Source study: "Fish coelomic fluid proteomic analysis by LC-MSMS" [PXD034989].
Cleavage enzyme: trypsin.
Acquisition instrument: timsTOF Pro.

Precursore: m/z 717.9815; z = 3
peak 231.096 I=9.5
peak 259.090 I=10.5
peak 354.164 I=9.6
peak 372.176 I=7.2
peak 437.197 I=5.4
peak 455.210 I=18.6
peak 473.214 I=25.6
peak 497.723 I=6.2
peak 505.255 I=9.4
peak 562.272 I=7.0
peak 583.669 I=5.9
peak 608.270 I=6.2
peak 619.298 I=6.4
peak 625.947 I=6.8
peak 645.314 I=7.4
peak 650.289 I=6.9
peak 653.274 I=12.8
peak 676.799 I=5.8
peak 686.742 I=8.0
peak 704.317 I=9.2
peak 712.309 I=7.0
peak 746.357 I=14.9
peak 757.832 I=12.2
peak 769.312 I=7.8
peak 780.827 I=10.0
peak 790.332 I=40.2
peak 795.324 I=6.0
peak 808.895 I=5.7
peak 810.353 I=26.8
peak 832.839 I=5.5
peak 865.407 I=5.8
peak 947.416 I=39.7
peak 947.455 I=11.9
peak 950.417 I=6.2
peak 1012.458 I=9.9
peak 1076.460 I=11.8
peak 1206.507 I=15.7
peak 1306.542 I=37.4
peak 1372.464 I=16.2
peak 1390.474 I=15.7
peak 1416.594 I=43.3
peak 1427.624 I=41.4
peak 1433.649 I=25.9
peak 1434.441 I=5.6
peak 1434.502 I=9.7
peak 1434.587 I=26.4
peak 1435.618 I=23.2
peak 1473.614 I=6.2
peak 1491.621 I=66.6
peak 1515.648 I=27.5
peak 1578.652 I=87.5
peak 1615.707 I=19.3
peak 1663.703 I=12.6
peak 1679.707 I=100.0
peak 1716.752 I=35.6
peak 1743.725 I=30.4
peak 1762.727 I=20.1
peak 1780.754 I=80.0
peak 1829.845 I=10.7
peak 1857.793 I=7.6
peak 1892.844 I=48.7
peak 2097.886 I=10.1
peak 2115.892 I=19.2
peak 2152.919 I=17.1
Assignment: EELTTSGQTEEHTM(+15.99)GC(+57.02)LGR [near certain, 99%]
Mods: oxidation on M14 and carbamidomethylation on C16
Molecular formula: C84H138N26O36S2
Calculated monoisotopic mass: 2150.9208 Da
Error: +0.8 ppm
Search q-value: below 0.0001
Observed mass: 2150.923 Da
Labelled peaks:
| m/z | ion |
|---|---|
| 231.10 | a2 |
| 259.09 | b2 |
| 354.16 | b3-H2O |
| 372.18 | b3 |
| 455.21 | b4-H2O |
| 473.21 | b4 |
| 505.26 | y4 |
| 562.27 | y5 |
| 712.31 | prec-NH3+++ |
| 746.36 | y7-CH4SO |
| 780.83 | y14-H2O++ |
| 810.35 | y7 |
| 947.42 | b9 |
| 1012.46 | y9-CH4SO |
| 1076.46 | b10 |
| 1306.54 | y11 |
| 1416.59 | y12-H2O |
| 1427.62 | y13-CH4SO |
| 1434.59 | y12 |
| 1473.61 | y13-H2O |
| 1491.62 | y13 |
| 1578.65 | y14 |
| 1615.71 | y15-CH4SO |
| 1679.71 | y15 |
| 1716.75 | y16-CH4SO |
| 1762.73 | y16-H2O |
| 1780.75 | y16 |